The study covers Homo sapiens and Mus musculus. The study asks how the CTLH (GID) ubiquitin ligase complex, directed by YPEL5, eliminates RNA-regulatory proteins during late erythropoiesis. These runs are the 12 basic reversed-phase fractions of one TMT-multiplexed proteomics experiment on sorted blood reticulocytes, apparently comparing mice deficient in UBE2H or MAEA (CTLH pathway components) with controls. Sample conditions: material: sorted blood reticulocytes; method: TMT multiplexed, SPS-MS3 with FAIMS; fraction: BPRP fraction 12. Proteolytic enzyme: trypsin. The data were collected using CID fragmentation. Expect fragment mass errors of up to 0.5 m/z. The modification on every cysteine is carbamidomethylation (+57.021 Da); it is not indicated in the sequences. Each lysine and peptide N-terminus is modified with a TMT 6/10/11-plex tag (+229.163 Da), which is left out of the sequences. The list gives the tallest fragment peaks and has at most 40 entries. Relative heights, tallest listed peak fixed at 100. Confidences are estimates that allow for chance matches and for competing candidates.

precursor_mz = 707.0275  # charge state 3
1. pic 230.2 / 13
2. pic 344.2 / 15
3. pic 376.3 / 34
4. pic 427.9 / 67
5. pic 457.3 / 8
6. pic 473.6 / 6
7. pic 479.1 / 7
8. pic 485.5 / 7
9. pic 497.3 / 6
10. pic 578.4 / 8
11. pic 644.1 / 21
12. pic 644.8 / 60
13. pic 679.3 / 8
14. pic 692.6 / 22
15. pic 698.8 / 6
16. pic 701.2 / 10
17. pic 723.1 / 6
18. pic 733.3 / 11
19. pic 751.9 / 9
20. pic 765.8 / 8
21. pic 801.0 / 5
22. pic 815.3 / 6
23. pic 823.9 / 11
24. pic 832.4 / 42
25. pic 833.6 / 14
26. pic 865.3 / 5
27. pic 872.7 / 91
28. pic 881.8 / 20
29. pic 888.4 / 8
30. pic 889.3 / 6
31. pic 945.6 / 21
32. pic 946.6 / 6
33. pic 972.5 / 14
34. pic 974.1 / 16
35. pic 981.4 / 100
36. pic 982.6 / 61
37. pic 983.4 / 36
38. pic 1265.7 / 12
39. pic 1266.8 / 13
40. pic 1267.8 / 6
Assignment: no peptide assigned